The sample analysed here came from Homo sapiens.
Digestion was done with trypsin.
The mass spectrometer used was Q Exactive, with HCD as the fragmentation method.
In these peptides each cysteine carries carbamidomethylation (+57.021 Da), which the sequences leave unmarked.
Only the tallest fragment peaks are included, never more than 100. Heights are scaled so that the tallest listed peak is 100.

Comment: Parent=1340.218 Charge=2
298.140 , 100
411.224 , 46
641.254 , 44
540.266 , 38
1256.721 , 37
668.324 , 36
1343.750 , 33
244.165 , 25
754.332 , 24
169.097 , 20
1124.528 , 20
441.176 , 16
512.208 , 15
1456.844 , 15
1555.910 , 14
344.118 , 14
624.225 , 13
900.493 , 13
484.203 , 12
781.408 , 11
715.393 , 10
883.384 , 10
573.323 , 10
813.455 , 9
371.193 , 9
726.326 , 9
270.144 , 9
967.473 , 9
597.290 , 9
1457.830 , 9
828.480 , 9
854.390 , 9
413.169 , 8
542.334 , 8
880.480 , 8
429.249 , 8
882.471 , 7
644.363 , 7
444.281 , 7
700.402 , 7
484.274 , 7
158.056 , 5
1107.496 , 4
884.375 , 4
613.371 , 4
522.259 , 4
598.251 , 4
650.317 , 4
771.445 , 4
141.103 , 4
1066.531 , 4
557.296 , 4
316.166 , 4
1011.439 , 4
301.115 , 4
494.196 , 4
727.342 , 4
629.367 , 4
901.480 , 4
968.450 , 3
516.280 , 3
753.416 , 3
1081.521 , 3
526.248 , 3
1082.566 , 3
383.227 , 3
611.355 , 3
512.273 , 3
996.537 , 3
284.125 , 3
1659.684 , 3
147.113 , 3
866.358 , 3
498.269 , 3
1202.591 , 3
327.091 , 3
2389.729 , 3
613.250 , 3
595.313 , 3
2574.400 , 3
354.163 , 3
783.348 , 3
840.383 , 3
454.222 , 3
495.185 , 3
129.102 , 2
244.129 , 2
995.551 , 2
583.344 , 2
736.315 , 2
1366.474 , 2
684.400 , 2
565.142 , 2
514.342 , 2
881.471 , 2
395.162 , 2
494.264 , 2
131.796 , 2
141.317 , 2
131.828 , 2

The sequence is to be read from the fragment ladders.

The precursor's neutral mass is 2678.421 Da, given m/z 1340.218 and charge 2+.

y series, reading in from the C-terminus, initial value water plus a proton (19.018):
y1 147.113: +128.095 = K
y2 244.165: +97.052 = P
y4 444.281: +200.116 = a gap that may be L/I + S, or T + V (this step gives no order)
y5 573.323: +129.042 = E
y6 644.363: +71.040 = A
y7 715.393: +71.030 = A
y8 828.480: +113.087 = L/I
y? 1256.721: +428.241 = a gap (residues unknown)
y? 1343.750: +87.029 = S
y? 1456.844: +113.094 = L/I
y? 1555.910: +99.066 = V
Gap from the last y ion to MH+: 1123.52 = a gap (residues unknown)

The b ions, taken from the N-terminus, build up from a proton (1.007):
b1 158.056: +157.049 = N with the terminal +43.01
b? 344.118: +186.062 = a gap that may be W, or A + D, or E + G (this step gives no order)
b? 441.176: +97.058 = P
b? 512.208: +71.032 = A
b? 641.254: +129.046 = E
b? 754.332: +113.078 = L/I
b? 883.384: +129.052 = E
b? 1011.439: +128.055 = Q
b? 1124.528: +113.089 = L/I

Putting the steps together: [Carbamyl]-N(186.062 Da)PAELEQLVLS(428.241 Da)LAAE(200.116 Da)PK. This is not a full sequence. Leu and Ile weigh the same, so both are written L.

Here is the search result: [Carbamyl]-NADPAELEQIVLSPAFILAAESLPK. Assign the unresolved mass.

186.062 Da is AD, whose residues add up to 186.064.
428.241 Da is PAFI, whose residues add up to 428.242.
200.116 Da is SL, whose residues add up to 200.116.
The peptide's calculated mass is 2678.417 Da.

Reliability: 85%
Interpreted peaks:
129.102 → y(1)-H2O
147.113 → y(1)
158.056 → b(1)
244.165 → y(2)
284.125 → internal ADP
298.140 → internal PAE
316.166 → internal PAF
327.091 → b(3)-NH3
344.118 → b(3)
371.193 → internal LEQ
411.224 → internal PAEL
413.169 → internal DPAE
429.249 → internal PAFI
441.176 → b(4)
444.281 → y(4)
484.274 → internal LEQI
494.196 → b(5)-H2O
495.185 → b(5)-NH3
512.208 → b(5)
540.266 → internal PAELE
542.334 → internal PAFIL
573.323 → y(5)
613.371 → internal PAFILA
624.225 → b(6)-NH3
641.254 → b(6)
644.363 → y(6)
668.324 → internal PAELEQ
715.393 → y(7)
736.315 → b(7)-H2O
754.332 → b(7)
828.480 → y(8)
866.358 → b(8)-NH3
883.384 → b(8)
1011.439 → b(9)
1107.496 → b(10)-NH3
1124.528 → b(10)
1256.721 → y(12)
1343.750 → y(13)
1456.844 → y(14)
1555.910 → y(15)